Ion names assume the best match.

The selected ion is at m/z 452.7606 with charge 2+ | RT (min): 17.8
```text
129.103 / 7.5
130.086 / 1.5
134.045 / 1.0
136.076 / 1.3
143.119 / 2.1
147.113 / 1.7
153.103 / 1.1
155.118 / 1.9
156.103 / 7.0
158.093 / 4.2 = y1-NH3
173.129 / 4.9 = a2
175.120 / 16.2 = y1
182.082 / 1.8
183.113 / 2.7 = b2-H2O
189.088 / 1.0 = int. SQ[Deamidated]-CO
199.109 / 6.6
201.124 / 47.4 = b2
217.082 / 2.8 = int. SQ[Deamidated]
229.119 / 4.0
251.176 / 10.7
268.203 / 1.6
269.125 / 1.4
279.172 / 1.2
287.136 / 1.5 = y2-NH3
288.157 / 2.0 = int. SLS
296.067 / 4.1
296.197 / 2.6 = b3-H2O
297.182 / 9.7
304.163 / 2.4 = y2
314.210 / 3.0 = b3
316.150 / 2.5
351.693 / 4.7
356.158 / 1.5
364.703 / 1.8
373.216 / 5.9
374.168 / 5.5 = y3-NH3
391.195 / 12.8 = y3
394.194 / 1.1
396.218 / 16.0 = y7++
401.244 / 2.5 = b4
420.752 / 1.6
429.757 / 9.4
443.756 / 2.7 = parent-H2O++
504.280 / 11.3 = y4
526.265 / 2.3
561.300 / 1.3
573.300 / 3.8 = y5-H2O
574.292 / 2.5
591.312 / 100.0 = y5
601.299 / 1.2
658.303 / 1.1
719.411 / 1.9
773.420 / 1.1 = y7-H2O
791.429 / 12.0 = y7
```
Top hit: LSLSLSQ[Deamidated]R
Probability: 0.99
Lower-ranked matches: none found
Modified residues: deamidation on Q7; Molecular formula: C38H69N11O14; Calculated mass: 903.5025 Da; Precursor mass error: +4.5 ppm; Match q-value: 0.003

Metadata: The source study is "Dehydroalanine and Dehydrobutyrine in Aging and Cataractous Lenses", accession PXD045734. Derived from Homo sapiens. Recorded for this sample: material: lens fiber cells; extract: urea-insoluble fraction. Proteins were digested with trypsin. Mass spectrometer: Q Exactive. Fragmentation method: HCD.